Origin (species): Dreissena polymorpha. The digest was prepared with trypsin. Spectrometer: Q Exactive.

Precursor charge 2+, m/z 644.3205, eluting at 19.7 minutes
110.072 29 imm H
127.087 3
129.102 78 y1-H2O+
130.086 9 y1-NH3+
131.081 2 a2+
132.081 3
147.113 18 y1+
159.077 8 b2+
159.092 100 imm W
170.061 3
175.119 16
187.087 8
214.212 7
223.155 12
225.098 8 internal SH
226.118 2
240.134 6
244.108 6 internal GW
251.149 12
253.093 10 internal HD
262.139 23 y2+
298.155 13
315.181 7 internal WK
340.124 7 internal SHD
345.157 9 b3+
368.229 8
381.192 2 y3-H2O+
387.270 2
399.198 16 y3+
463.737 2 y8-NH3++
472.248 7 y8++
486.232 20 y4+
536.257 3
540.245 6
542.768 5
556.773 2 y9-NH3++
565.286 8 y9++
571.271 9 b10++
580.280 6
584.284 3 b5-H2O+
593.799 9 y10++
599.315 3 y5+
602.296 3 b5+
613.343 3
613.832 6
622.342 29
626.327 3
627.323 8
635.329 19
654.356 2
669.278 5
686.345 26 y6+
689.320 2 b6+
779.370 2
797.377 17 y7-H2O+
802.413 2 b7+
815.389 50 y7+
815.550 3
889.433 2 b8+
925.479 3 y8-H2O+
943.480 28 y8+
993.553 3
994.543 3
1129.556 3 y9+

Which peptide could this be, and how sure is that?
TGWKESISHDK 99%

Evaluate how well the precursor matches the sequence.
Theoretical m/z 644.3200; mass error +0.7 ppm.

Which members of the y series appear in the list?
y1, y2, y3, y4, y5, y6, y7, y8, y9 and y10.

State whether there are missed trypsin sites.
1 missed, following K4.